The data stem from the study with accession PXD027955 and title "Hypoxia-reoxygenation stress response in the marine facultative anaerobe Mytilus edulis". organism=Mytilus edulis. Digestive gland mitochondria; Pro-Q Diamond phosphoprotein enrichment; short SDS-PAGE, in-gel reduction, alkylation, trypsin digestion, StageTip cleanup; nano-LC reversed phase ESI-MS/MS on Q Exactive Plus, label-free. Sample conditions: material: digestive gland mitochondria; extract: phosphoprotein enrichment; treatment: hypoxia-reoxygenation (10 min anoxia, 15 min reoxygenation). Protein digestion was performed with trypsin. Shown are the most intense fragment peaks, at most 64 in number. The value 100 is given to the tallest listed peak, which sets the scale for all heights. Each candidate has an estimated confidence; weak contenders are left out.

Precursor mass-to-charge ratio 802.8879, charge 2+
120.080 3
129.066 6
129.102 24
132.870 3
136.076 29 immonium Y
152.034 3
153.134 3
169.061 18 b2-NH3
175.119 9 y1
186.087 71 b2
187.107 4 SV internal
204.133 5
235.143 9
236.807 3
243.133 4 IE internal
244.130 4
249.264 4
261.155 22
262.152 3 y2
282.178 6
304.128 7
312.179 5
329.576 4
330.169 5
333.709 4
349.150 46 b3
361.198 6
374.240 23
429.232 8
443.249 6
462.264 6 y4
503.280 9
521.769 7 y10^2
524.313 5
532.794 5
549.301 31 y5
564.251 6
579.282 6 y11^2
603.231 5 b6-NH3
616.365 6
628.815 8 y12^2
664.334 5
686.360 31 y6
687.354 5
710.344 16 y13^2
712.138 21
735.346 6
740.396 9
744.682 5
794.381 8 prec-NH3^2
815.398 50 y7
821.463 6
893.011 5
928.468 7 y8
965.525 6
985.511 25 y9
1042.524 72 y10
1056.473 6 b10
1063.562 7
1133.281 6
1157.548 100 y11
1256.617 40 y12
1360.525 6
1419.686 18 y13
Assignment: GQYVN[Deamidated]GGIEHSVTSR
Estimated confidence: near certain, 99%
Not ruled out: n/a
Explained intensity: 69% | Backbone bonds with an ion: 12 of 14 | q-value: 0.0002 | Observed mass: 1603.761 Da | Stretches of unproven order: G1-Q2, V12-T13